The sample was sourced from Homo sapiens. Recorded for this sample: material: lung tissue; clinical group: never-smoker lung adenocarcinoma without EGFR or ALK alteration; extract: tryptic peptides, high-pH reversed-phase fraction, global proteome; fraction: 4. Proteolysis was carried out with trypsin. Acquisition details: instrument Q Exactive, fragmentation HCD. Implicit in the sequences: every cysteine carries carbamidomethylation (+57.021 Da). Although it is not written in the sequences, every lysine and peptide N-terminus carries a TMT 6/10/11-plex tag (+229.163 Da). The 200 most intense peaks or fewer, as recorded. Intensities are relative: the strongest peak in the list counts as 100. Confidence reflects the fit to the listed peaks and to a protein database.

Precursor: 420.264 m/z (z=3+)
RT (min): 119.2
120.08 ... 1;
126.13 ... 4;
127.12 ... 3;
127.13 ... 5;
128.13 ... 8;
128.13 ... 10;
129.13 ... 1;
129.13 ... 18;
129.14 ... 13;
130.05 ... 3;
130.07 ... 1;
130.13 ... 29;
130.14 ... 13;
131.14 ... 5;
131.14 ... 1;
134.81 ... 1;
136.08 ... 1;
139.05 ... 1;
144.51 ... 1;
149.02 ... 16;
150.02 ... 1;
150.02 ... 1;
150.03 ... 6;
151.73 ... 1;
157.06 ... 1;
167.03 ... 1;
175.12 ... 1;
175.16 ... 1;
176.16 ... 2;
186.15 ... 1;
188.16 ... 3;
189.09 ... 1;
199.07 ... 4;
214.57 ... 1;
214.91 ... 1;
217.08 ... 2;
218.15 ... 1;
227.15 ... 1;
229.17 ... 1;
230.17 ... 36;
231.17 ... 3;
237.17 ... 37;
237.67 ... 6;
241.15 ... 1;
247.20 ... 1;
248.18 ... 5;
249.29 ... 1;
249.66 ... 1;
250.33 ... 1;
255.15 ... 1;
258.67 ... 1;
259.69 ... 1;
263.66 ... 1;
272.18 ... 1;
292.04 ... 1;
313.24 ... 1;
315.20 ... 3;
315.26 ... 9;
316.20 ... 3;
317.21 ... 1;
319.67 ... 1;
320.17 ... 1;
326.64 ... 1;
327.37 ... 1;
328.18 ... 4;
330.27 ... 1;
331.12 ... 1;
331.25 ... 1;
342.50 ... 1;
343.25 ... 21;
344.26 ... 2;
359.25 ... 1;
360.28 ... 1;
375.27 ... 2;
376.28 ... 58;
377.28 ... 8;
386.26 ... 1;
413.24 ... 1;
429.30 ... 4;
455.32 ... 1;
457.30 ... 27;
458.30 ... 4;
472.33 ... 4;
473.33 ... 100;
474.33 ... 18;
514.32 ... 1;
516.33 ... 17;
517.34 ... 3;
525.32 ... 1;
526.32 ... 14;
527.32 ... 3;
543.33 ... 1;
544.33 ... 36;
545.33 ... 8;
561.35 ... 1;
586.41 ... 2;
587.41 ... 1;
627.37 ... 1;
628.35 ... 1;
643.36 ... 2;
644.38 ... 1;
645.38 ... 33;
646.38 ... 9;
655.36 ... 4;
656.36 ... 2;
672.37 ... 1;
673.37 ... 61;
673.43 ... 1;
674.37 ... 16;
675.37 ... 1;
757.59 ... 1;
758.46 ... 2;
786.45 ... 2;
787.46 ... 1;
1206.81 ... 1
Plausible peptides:
- LNSELPK (0.99)
Modified residues: only the fixed ones | Molecular formula: C51[13C]8H101N11[15N]2O16 | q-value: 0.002 | Protein: Laminin subunit alpha-3 (LAMA3, Q16787) | Residues: 2660-2666 | Taxon: Homo sapiens | Neutral mass: 1257.770 Da
What each peak is:
126.13 → tag reporter
127.12 → tag reporter
127.13 → tag reporter
128.13 → tag reporter
128.13 → tag reporter
129.13 → tag reporter
129.13 → tag reporter
129.14 → tag reporter
130.13 → tag reporter
130.14 → tag reporter
131.14 → tag reporter
131.14 → tag reporter
189.09 → SE-CO internal
199.07 → SE-H2O internal
217.08 → SE internal
230.17 → whole tag
231.17 → whole tag iso1
237.17 → y2^2+
237.67 → y2^2+ iso1
315.26 → a1
331.12 → NSE internal
343.25 → b1
344.26 → b1 iso1
359.25 → y1-NH3
376.28 → y1
377.28 → y1 iso1
429.30 → a2
455.32 → y2-H2O
457.30 → b2
458.30 → b2 iso1
473.33 → y2
474.33 → y2 iso1
516.33 → a3
517.34 → a3 iso1
526.32 → b3-H2O
527.32 → b3-H2O iso1
544.33 → b3
545.33 → b3 iso1
586.41 → y3
587.41 → y3 iso1
645.38 → a4
646.38 → a4 iso1
655.36 → b4-H2O
673.37 → b4
674.37 → b4 iso1
675.37 → b4 iso2
758.46 → a5
786.45 → b5
787.46 → b5 iso1